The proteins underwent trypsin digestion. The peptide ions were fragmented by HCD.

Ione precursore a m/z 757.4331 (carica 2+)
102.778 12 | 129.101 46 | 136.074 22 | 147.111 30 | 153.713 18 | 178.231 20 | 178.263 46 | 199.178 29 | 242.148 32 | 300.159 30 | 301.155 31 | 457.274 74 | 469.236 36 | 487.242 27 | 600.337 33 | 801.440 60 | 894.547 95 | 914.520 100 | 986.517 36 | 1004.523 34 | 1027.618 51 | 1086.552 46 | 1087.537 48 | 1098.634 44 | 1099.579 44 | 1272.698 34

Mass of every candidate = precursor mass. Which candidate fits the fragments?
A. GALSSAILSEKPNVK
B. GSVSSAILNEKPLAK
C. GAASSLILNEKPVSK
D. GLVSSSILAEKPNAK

Answer A: GALSSAILSEKPNVK.

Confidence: firm, 99%
Interpreted peaks:
y1	147.111
y4	457.274
y7	801.440
y8	914.520
y9	1027.618
y10	1098.634
y12	1272.698
b3	242.148
b6	487.242
b7	600.337
y1-H2O	129.101
b6-H2O	469.236